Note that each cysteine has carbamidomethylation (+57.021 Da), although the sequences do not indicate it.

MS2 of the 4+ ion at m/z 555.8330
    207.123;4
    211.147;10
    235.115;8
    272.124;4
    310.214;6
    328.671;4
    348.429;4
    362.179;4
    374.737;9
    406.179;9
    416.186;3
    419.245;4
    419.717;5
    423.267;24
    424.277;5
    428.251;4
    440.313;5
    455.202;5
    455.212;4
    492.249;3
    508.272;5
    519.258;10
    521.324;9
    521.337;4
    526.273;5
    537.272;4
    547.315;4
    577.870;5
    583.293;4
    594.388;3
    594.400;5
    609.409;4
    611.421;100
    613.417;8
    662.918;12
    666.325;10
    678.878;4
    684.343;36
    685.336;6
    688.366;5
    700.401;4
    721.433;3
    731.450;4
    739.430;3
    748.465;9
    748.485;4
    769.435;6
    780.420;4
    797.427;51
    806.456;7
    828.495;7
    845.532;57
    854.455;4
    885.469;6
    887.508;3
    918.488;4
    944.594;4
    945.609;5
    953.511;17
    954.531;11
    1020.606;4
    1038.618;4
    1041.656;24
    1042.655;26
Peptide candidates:
#1 FLQHGTLVGLLPVPHPILIR (firm, 99%)
Chemical formula: C107H174N28O23 | Monoisotopic mass: 2219.3307 Da | Matched intensity: 66% | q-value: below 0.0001 | Protein's organism: Homo sapiens | Order not fixed by the main ion series: F1-H4, P16-R20
Annotation:
| m/z | ion |
|---|---|
| 611.421 | y5 |
| 748.485 | y6 |
| 374.737 | y6++ |
| 845.532 | y7 |
| 423.267 | y7++ |
| 944.594 | y8 |
| 1041.656 | y9 |
| 521.337 | y9++ |
| 577.870 | y10++ |
| 662.918 | y12++ |
| 526.273 | b4 |
| 583.293 | b5 |
| 684.343 | b6 |
| 797.427 | b7 |
| 953.511 | b9 |
| 594.400 | y5-NH3 |
| 731.450 | y6-NH3 |
| 828.495 | y7-NH3 |
| 508.272 | b4-H2O |
| 666.325 | b6-H2O |
| 769.435 | a7 |
| 1042.655 | y9 isotope |

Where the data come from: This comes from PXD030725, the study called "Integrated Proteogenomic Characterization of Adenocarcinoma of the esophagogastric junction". Sample species: Homo sapiens. Protease for the digest: trypsin. For these measurements the instrument was autoflex.